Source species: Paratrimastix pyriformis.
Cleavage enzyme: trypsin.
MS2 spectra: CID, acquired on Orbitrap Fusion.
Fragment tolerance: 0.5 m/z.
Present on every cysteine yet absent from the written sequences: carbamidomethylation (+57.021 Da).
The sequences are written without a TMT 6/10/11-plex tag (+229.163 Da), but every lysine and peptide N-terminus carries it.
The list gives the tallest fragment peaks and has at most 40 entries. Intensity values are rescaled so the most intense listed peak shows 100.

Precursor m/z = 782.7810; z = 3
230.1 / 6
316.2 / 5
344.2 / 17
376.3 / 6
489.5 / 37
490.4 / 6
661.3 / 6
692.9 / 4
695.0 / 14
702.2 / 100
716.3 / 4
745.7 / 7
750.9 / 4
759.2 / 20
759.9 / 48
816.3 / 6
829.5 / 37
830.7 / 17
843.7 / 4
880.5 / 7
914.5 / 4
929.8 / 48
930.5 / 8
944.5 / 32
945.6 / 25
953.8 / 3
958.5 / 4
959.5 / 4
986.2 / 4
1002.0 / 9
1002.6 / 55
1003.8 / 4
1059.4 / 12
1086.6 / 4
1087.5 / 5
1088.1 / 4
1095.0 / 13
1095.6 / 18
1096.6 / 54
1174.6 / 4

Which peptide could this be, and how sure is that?
NPFQLDSKEPAGDLK (prob. 99%)

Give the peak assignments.
376.3 is y1, 489.5 is y2, 661.3 is y4, 958.5 is y7, 702.2 is y9^2, 816.3 is y11^2, 953.8 is y13^2, 1002.0 is y14^2, 344.2 is b1, 716.3 is b4, 944.5 is b6, 695.0 is b8^2, 843.7 is b11^2, 929.8 is b13^2, 986.2 is b14^2, 692.9 is y9-H2O^2, 316.2 is a1, 759.2 is y10^2 or b9^2, 829.5 is y6 or b5, 490.4 is y2 iso1, 945.6 is b6 iso1

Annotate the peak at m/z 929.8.
The m/z 929.8 peak is b13^2, meaning the first 13 residues (NPFQLDSKEPAGD), charge 2+.

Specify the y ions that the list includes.
y1, y2, y4, y7, y9, y11, y13 and y14.

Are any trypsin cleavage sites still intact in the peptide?
Missed cleavage count: 1; located after K8.